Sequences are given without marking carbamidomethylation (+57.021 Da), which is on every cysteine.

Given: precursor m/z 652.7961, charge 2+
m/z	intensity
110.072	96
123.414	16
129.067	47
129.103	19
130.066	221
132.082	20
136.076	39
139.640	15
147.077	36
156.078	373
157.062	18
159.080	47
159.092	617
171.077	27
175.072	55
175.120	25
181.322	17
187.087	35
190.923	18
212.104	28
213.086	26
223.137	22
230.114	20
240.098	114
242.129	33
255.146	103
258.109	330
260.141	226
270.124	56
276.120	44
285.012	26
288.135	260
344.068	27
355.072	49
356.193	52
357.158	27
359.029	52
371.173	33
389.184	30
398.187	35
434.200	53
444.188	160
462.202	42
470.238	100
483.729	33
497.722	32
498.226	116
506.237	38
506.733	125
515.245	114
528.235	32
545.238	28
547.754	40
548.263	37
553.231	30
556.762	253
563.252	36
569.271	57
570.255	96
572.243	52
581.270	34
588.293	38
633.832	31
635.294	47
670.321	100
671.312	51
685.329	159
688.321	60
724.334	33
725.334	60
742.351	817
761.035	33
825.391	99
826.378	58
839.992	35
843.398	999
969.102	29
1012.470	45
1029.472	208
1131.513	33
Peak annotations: 156.08 (y_1), 255.15 (y_2), 356.19 (y_3), 470.24 (y_4), 685.33 (y_6), 742.35 (y_7), 843.40 (y_8), 1029.47 (y_9), 515.25 (y_9²⁺), 175.07 (b_2), 276.12 (b_3), 462.20 (b_4), 563.25 (b_5), 581.27 (y_5-NH3), 724.33 (y_7-H2O), 825.39 (y_8-H2O), 826.38 (y_8-NH3), 506.24 (y_9-H2O²⁺), 506.73 (y_9-NH3²⁺), 556.76 (y_10-H2O²⁺), 157.06 (b_2-H2O), 258.11 (b_3-H2O), 444.19 (b_4-H2O), 545.24 (b_5-H2O), 1131.51 (b_11-H2O), 147.08 (a_2), 260.14 (int. TW-CO), 270.12 (int. TW-H2O), 288.14 (int. TW), 371.17 (int. TWT-H2O), 389.18 (int. TWT), 110.07 (immonium H), 159.09 (immonium W)
Best candidate: SSTWTGSQNTVH
Match confidence: 0.99
Chemical formula: C54H81N17O21 | Cleavages seen: 9 of 11 | Order taken from the database: S7-Q8

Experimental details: organism=Homo sapiens. MS2 fragmentation method: HCD.